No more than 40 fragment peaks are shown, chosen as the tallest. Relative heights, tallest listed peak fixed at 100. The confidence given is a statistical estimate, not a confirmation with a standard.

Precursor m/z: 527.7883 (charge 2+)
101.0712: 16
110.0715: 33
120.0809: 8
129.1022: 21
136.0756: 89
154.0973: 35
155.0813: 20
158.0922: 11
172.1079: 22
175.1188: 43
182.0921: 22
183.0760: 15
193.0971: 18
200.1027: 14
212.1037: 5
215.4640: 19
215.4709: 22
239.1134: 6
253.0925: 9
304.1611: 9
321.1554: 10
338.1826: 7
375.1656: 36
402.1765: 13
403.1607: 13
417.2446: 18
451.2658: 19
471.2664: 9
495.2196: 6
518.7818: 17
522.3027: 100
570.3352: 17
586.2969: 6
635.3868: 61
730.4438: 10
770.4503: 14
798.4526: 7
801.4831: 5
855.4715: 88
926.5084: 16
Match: QAGYIALYR (99%)
PTMs: none
Formula: C49H75N13O13
Matched intensity: 65%
Cleavages seen: 8 of 8
Taxon: Synechocystis sp.
Peak labels:
101.0712: 16 a1
110.0715: 33 none
120.0809: 8 none
129.1022: 21 none
136.0756: 89 imm(Y)
154.0973: 35 none
155.0813: 20 none
158.0922: 11 y1-17
172.1079: 22 a2
175.1188: 43 y1
182.0921: 22 b2-18
183.0760: 15 b2-17
193.0971: 18 none
200.1027: 14 b2
212.1037: 5 none
215.4640: 19 none
215.4709: 22 none
239.1134: 6 b3-18
253.0925: 9 none
304.1611: 9 none
321.1554: 10 y2-17
338.1826: 7 y2
375.1656: 36 none
402.1765: 13 b4-18
403.1607: 13 b4-17
417.2446: 18 none
451.2658: 19 y3
471.2664: 9 none
495.2196: 6 none
518.7818: 17 precursor-18^2
522.3027: 100 y4
570.3352: 17 none
586.2969: 6 b6-18
635.3868: 61 y5
730.4438: 10 none
770.4503: 14 none
798.4526: 7 y6
801.4831: 5 none
855.4715: 88 y7
926.5084: 16 y8

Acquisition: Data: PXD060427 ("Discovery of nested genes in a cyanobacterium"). Sample: Synechocystis sp. PCC 6803. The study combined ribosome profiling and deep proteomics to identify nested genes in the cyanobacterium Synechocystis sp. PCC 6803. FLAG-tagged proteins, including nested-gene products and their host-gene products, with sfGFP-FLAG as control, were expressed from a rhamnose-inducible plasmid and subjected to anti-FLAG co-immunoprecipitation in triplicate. Conditions of this sample: strain: PCC 6803 wild type; material: cells; genotype: wild type carrying rhamnose-inducible FLAG-tagged protein plasmid; medium: CD medium, high-density cultivation; time: 24 h after rhamnose induction; extract: anti-FLAG co-immunoprecipitation eluate. The proteins had been digested by trypsin. Mass spectrometer used: Q Exactive HF. Charge deconvolution was applied to those fragments whose charge was readable.